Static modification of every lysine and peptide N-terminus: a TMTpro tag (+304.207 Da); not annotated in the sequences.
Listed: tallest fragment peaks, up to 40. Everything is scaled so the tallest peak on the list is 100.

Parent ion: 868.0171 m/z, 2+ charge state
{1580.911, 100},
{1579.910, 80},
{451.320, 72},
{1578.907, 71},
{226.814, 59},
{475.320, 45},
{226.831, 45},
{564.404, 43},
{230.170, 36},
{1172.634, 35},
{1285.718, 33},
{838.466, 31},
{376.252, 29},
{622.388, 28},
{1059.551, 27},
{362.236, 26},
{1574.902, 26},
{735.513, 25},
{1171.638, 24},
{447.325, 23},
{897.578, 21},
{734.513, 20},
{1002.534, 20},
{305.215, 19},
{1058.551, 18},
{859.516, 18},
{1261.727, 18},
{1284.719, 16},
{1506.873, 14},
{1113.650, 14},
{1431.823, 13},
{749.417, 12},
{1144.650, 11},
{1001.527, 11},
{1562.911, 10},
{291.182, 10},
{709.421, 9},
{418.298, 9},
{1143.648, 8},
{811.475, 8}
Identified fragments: 451.320 = y1, 475.320 = b2, 564.404 = y2, 838.466 = b5, 622.388 = b3, 362.236 = b1, 1171.638 = b8, 447.325 = a2, 897.578 = y5, 734.513 = y4, 305.215 = tag ion, 1058.551 = b7, 1284.719 = b9, 1113.650 = y7, 1001.527 = b6, 709.421 = b4
Sequence: GIFSEYGLLK
Reliability: firm
Mods: only the fixed ones
Formula: C70[13C]14H133N13[15N]4O21
Monoisotopic mass: 1734.0213 Da
Intensity explained: 37%
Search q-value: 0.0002
Observed mass: 1734.020 Da

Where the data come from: Proteolysis: trypsin. Source instrument: Orbitrap Fusion Lumos.